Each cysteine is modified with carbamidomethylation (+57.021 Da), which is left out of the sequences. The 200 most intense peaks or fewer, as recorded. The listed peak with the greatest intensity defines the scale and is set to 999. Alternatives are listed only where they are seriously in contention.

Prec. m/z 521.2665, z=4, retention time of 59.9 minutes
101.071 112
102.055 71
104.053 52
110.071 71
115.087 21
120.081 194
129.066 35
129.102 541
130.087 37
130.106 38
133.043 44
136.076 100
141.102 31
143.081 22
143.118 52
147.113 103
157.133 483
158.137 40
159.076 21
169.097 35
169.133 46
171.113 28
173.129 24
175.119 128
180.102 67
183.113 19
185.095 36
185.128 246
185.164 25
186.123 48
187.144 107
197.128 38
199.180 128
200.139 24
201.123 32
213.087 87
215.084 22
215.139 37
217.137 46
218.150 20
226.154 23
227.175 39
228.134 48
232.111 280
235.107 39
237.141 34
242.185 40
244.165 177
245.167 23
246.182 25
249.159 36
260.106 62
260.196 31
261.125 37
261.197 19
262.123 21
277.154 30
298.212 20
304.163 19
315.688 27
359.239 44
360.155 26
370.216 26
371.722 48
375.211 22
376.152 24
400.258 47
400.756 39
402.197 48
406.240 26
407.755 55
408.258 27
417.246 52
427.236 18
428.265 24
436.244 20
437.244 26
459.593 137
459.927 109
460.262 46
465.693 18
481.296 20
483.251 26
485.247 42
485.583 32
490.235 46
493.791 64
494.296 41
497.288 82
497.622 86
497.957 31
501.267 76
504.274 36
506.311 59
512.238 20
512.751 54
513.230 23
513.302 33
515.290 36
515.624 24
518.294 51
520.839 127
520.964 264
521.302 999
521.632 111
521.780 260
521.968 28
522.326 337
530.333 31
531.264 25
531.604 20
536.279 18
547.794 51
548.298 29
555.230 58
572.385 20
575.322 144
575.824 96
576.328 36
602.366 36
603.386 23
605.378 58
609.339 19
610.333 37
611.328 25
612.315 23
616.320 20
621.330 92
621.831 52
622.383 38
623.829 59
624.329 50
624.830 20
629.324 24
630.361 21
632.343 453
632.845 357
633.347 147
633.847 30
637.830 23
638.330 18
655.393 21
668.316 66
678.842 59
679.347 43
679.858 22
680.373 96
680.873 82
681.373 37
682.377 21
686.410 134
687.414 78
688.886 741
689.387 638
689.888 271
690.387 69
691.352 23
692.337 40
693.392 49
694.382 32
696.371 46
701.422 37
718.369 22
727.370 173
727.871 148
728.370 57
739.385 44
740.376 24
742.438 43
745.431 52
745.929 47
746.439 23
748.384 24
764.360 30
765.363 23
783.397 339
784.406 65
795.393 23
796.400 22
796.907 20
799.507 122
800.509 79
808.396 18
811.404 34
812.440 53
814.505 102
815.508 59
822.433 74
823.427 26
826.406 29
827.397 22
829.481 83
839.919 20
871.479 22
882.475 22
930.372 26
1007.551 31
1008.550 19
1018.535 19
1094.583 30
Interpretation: GKTDVQPDFSGKEYLLER
Match probability: 99%
Also possible: none
Elemental formula: C92H144N24O31; Theoretical neutral mass: 2081.0429 Da; Error: -2.9 ppm; Share of listed intensity explained: 14%; Bonds covered: 14 of 17; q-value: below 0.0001; Protein match: Thiamine-monophosphate kinase (thiL, A0A412XRZ4); Species: Bacteroides intestinalis; Measured neutral mass: 2081.037 Da; Stretches of unproven order: G1-K2, T3-D4, G11-K12
Ion assignments: imm(Q) (101.071); imm(E) (102.055); imm(F) (120.081); imm(Y) (136.076); b2-NH3 (169.097); y1 (175.119); b2 (186.123); y2 (304.163); b4 (402.197); y3 (417.246); b5-H2O (483.251); y12+++ (485.247); y12+++ isotope (485.583); b5 (501.267); y8++ (504.274); y4-NH3 (513.302); y4 (530.333); y9++ (547.794); y9++ isotope (548.298); y10++ (621.330); y10++ isotope (621.831); b6 (629.324); y11++ (678.842); y11++ isotope (679.347); y5 (693.392); y12-H2O++ (718.369); y12++ (727.370); y12++ isotope (727.871); y12++ 2nd isotope (728.370); y6 (822.433); y8 (1007.551); y8 isotope (1008.550); y9 (1094.583)

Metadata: Digested with trypsin. For these measurements the instrument was Orbitrap Exploris 480 and fragmentation was done by HCD.